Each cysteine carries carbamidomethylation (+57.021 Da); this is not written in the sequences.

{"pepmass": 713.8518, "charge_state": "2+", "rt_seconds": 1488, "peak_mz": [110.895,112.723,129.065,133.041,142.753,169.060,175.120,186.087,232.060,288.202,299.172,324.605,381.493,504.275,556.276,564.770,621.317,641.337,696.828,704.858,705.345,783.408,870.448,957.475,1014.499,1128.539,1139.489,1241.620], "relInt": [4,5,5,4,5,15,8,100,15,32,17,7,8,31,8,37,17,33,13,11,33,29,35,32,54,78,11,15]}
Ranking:
  GQLNGSSAAHSEIR, secure
Formula: C57H95N21O22 | Monoisotopic mass: 1425.6961 Da | Mass error: -4.9 ppm | Backbone bonds with an ion: 10 of 13 | Neutral mass: 1425.689 Da | Order not fixed by the main ion series: G1-Q2, S11-E12
Assigned peaks: 175.120 is y1, 288.202 is y2, 504.275 is y4, 641.337 is y5, 783.408 is y7, 870.448 is y8, 957.475 is y9, 1014.499 is y10, 1128.539 is y11, 564.770 is y11^2, 1241.620 is y12, 621.317 is y12^2, 186.087 is b2, 299.172 is b3, 1139.489 is b12, 169.060 is b2-NH3, 704.858 is precursor-H2O^2, 705.345 is precursor-NH3^2

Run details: Origin (species): Homo sapiens. Dissociation method: HCD.